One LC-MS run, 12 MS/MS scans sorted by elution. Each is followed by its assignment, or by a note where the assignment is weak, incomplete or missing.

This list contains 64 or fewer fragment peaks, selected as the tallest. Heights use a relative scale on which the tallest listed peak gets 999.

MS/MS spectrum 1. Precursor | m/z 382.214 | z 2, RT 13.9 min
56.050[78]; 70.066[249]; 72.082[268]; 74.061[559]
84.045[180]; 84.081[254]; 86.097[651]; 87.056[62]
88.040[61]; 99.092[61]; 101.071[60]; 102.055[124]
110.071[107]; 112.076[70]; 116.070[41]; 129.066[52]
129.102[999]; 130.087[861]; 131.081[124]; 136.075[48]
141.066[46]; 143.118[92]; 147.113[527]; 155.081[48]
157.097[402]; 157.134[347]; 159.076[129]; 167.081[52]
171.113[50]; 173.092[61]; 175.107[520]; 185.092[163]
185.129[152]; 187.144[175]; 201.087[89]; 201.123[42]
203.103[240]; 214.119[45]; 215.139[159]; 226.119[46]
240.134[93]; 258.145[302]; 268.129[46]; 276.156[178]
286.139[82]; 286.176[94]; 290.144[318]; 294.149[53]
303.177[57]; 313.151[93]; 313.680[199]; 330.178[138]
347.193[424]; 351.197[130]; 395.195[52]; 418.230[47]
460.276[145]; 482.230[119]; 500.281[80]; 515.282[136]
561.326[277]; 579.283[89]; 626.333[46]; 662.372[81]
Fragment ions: 129.102 y1-18; 130.087 y1-17; 86.097 imm L/I; 74.061 a1; 147.113 y1; 175.107 a2; 347.193 y3; 157.134 internal-IA-28; 258.145 y2-18; 561.326 y5; 84.081 imm K-17; 203.103 b2; 84.045 imm E-18; 276.156 y2; 187.144 internal-TI-28; 185.092 b2-18; 215.139 internal-TI; 185.129 internal-IA; 460.276 y4; 102.055 imm E; 286.176 internal-TIA; 201.087 internal-AE; 286.139 b3-18; 662.372 y6; 173.092 internal-AE-28
Top candidate: TTTIAEK
Confidence in the match: almost certain
Next best: nothing close
Mods: none
Intensity explained: 66%
Bond coverage: 6 of 6
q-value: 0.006

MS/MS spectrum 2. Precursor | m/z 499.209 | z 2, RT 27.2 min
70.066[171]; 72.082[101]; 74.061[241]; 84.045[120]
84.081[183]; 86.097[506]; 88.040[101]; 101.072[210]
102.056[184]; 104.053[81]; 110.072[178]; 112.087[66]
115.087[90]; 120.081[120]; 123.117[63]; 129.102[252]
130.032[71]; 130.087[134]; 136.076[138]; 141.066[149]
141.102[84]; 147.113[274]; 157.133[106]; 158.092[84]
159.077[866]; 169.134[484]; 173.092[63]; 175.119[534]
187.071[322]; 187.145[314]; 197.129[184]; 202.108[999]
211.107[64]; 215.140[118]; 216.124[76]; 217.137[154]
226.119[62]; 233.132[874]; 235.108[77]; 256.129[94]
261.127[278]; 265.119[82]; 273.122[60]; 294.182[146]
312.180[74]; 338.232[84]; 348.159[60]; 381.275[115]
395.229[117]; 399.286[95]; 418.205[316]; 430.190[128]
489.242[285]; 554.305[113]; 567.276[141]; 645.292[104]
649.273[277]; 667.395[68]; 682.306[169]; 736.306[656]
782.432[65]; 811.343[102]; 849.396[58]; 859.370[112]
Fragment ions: 159.077 a2; 187.071 b2; 147.113 y1; 129.102 y1-18; 74.061 imm T; 102.056 imm E; 84.081 imm K-17; 682.306 y6; 294.182 y2; 567.276 y5; 130.087 y1-17; 84.045 imm E-18; 120.081 imm F; 395.229 y3; 811.343 y7; 88.040 a1
Top candidate: DAEDGDTFK
Confidence in the match: highly likely
Next best: nothing close
Mods: none
Intensity explained: 27%
Bond coverage: 6 of 8
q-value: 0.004

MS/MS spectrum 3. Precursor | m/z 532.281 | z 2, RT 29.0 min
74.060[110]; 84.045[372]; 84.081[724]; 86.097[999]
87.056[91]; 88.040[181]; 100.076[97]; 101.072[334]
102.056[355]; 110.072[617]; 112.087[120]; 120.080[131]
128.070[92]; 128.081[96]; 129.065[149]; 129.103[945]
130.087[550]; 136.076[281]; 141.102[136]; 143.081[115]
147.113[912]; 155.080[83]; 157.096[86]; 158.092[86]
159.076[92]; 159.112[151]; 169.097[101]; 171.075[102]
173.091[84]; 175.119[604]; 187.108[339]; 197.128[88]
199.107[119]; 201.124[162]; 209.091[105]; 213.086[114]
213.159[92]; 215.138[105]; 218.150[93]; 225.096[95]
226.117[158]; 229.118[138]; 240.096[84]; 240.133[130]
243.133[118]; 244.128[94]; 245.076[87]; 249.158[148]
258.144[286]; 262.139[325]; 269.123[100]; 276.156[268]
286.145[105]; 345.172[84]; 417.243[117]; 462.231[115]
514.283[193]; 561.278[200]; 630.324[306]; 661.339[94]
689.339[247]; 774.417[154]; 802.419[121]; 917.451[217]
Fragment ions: none
Top candidate: no reliable match

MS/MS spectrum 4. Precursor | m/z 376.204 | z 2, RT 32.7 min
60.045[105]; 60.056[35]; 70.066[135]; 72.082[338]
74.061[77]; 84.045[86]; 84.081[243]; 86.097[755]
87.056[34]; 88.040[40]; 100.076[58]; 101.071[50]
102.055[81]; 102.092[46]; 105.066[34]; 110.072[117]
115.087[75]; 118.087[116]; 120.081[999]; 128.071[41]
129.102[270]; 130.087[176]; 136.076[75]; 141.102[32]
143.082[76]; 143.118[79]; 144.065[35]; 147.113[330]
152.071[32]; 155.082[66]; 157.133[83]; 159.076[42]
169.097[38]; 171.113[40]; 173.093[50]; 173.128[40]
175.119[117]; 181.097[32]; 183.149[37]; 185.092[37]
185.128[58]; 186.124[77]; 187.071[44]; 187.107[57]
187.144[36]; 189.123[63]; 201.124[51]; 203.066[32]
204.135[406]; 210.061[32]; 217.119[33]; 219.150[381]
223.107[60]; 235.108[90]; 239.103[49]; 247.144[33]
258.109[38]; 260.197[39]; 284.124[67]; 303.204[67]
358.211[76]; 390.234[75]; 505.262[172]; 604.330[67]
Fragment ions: 120.081 imm F; 204.135 y2; 219.150 a2; 72.082 imm V; 147.113 y1; 129.102 y1-18; 84.081 imm K-17; 130.087 y1-17; 505.262 y5; 60.045 imm S; 186.124 y2-18; 390.234 y4; 604.330 y6; 303.204 y3; 187.107 y2-17; 88.040 imm D; 247.144 b2; 203.066 internal-DS
Top candidate: FVDSVGK
Confidence in the match: highly likely
Next best: nothing close
Mods: none
Intensity explained: 53%
Bond coverage: 6 of 6
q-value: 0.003

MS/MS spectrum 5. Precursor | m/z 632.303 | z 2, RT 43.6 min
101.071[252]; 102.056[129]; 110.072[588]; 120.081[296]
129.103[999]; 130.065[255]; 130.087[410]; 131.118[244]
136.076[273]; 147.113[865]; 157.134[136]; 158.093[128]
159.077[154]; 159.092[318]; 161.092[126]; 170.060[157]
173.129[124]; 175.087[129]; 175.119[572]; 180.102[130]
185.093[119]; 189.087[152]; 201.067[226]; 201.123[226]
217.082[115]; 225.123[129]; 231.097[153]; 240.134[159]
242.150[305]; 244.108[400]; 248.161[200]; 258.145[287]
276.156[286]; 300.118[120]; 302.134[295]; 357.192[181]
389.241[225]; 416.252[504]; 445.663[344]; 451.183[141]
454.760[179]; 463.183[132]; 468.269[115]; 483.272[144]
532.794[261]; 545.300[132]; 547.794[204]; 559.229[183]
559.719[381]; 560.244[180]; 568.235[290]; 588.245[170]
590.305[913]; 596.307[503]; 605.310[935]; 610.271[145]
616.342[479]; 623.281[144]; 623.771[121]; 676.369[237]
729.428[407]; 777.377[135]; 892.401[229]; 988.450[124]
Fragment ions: 129.103 y1-18; 147.113 y1; 110.072 imm H; 416.252 y4; 130.087 y1-17; 120.081 imm F; 136.076 imm Y; 676.369 y6; 248.161 y2; 560.244 a5; 588.245 b5; 189.087 b2; 451.183 b4; 161.092 a2
Top candidate: STFDHPYPATK
Confidence in the match: more likely than not
Next best: nothing close

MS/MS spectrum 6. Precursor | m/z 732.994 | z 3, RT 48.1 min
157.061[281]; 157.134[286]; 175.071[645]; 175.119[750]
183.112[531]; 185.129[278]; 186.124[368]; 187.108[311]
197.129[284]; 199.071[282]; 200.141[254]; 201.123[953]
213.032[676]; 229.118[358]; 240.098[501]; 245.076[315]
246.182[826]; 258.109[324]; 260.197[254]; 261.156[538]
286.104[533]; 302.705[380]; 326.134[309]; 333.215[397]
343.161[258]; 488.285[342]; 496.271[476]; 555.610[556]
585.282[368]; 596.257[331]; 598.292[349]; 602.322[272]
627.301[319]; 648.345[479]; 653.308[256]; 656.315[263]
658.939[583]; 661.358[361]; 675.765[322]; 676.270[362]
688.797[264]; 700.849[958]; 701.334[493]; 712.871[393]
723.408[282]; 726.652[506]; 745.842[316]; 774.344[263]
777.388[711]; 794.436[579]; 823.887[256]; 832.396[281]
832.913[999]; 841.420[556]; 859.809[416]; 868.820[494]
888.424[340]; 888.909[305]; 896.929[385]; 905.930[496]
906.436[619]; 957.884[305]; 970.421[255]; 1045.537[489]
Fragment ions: none
Top candidate: not identified

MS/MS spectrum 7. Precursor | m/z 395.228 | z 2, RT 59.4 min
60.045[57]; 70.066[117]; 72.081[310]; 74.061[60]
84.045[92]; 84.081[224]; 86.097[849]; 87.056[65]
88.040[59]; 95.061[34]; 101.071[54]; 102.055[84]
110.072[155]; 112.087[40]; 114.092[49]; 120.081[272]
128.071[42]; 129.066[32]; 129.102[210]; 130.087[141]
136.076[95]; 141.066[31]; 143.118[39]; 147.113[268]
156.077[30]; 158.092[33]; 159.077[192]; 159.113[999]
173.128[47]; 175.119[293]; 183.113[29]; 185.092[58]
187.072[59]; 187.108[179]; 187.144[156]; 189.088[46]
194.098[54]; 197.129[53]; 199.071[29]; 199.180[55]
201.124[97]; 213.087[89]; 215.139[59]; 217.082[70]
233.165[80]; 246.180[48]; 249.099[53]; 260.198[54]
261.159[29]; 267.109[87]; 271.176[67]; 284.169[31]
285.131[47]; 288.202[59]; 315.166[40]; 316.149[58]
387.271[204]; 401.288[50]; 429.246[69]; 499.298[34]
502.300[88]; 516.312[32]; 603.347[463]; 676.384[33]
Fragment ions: 159.113 a2; 86.097 imm L/I; 603.347 y5; 72.081 imm V; 175.119 y1; 387.271 y3; 187.108 b2; 201.124 internal-VT; 502.300 y4; 217.082 internal-TD; 271.176 y2-17; 74.061 imm T; 288.202 y2; 88.040 imm D; 316.149 internal-VTD; 60.045 a1; 173.128 internal-VT-28; 189.088 internal-TD-28; 112.087 imm R-17; 158.092 y1-17; 183.113 internal-VT-18; 199.071 internal-TD-18
Top candidate: SVTDVLR
Confidence in the match: more likely than not
Next best: nothing close

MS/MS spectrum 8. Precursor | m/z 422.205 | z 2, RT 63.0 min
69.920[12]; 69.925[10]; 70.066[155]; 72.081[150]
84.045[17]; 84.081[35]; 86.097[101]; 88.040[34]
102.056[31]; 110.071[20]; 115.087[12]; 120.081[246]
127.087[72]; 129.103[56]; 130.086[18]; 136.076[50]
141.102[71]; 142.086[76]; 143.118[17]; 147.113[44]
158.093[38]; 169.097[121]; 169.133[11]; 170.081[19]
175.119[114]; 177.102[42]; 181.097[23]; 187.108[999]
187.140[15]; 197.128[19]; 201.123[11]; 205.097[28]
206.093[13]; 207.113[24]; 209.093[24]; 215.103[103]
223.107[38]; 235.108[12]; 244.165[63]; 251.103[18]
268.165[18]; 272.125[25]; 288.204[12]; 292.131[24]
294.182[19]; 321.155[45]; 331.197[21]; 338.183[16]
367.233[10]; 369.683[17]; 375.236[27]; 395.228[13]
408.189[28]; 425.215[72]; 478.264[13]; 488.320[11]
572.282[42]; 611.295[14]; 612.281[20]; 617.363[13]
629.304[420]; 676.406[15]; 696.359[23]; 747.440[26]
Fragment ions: 187.108 a2; 629.304 y5; 120.081 imm F; 72.081 imm V; 175.119 y1; 215.103 b2; 425.215 y3; 136.076 imm Y; 321.155 y2-17; 572.282 y4; 177.102 internal-GF-28; 158.093 y1-17; 223.107 internal-SY-28; 88.040 a1; 408.189 y3-17; 205.097 internal-GF; 272.125 b3; 292.131 internal-GFS; 207.113 internal-FS-28; 612.281 y5-17; 251.103 internal-SY; 338.183 y2; 611.295 y5-18; 235.108 internal-FS
Top candidate: DVGFSYR
Confidence in the match: more likely than not
Next best: nothing close

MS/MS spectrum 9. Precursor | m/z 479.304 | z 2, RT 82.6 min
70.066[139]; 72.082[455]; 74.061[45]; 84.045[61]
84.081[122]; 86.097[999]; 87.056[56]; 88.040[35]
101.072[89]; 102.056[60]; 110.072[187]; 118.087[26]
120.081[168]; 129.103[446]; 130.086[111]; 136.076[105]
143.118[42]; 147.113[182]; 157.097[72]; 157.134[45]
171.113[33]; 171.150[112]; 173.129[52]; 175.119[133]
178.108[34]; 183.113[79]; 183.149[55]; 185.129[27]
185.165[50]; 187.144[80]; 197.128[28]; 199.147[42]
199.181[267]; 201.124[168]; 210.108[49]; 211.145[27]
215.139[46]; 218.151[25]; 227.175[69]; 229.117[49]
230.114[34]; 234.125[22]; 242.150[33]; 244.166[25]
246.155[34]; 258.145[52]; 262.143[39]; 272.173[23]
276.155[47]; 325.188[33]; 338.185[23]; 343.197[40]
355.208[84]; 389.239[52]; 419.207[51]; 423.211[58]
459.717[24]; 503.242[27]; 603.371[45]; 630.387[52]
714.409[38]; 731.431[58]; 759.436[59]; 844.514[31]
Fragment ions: 86.097 imm L/I; 129.103 y1-18; 199.181 a2; 147.113 y1; 84.081 imm K-17; 130.086 y1-17; 101.072 imm Q; 227.175 b2; 84.045 imm E-18; 102.056 imm E; 731.431 y6; 389.239 y3; 258.145 y2-18; 276.155 y2; 603.371 y5; 74.061 imm T; 343.197 internal-LQT; 714.409 y6-17; 325.188 internal-LQT-18; 844.514 y7
Top candidate: ILQTLIEK
Confidence in the match: highly likely
Next best: ILQTLLEK [less likely]
Mods: none
Intensity explained: 49%
Bond coverage: 6 of 7
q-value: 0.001

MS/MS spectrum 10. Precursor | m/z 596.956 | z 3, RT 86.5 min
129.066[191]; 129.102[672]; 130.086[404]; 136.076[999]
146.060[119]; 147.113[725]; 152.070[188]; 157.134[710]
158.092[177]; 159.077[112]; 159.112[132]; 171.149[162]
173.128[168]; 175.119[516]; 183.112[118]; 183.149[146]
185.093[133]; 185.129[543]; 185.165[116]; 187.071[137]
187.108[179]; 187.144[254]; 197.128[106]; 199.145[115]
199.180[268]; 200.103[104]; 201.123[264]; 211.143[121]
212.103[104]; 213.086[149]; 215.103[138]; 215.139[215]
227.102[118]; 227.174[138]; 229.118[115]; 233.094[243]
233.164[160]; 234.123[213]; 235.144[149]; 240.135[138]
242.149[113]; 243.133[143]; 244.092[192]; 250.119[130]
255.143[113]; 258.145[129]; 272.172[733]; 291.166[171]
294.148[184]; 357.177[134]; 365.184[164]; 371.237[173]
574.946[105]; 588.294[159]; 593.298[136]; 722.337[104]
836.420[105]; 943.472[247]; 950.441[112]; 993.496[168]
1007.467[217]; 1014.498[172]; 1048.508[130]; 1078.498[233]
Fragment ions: none
Top candidate: no peptide assigned

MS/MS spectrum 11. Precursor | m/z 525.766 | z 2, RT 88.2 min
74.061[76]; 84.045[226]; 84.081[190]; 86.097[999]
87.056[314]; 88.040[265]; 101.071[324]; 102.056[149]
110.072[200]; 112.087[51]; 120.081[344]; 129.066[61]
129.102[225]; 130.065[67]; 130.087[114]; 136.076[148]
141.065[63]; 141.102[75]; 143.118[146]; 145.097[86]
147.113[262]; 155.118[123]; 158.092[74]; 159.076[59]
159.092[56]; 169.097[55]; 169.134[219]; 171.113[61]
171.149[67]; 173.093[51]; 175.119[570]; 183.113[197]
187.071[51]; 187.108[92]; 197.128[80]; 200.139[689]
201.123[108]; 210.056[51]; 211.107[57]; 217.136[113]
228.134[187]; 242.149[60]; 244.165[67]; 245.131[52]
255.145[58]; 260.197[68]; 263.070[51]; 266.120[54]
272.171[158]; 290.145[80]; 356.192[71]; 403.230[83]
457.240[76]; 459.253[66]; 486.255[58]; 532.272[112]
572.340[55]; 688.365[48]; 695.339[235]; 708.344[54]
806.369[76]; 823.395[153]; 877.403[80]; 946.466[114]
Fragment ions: none
Top candidate: no reliable match

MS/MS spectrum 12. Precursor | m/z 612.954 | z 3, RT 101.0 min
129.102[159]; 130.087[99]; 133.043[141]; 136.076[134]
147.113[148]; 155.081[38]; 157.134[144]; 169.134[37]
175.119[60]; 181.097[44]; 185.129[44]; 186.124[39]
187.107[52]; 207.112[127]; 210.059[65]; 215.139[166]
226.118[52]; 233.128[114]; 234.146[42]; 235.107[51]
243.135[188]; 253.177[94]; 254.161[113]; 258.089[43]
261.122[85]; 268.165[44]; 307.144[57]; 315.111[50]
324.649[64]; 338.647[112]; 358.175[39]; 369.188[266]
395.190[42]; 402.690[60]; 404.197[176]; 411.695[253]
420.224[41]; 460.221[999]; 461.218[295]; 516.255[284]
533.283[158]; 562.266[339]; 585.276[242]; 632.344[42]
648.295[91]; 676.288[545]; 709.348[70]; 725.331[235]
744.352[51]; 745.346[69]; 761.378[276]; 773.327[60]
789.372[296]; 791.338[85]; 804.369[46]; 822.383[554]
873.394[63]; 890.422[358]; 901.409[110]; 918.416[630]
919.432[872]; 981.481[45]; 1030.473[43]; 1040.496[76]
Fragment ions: none
Top candidate: none found

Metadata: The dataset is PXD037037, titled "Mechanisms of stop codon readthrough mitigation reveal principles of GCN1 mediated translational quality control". The study's record names Caenorhabditis elegans and Homo sapiens. Digest: trypsin. Setup: Q Exactive HF, HCD.